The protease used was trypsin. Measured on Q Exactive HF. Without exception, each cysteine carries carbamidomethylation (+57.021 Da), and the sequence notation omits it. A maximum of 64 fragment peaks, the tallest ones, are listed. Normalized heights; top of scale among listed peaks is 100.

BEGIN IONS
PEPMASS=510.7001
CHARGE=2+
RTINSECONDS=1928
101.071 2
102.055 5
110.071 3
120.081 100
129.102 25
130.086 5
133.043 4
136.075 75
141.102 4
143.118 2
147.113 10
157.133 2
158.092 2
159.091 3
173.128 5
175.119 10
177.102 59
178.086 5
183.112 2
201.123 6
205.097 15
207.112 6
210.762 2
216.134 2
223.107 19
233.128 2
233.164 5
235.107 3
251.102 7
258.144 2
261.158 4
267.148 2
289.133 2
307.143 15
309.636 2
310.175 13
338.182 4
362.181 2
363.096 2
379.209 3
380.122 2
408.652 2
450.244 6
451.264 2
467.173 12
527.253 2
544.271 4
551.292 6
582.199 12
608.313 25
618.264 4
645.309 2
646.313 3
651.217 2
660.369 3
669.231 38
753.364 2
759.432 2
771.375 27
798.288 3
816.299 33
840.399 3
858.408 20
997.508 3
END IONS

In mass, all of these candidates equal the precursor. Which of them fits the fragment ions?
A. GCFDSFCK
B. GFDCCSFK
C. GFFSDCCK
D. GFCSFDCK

Selected: C, GFFSDCCK.

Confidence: secure, 99%
Assigned peaks: 147.113 = y(1)+, 307.143 = y(2)+, 467.173 = y(3)+, 582.199 = y(4)+, 669.231 = y(5)+, 816.299 = y(6)+, 408.652 = y(6)++, 205.097 = b(2)+, 129.102 = y(1)-H2O+, 130.086 = y(1)-NH3+, 289.133 = y(2)-H2O+, 651.217 = y(5)-H2O+, 798.288 = y(6)-H2O+, 177.102 = a(2)+, 207.112 = internal FS-CO, 235.107 = internal FS, 363.096 = internal SDC, 120.081 = immonium F, 133.043 = immonium C(cam)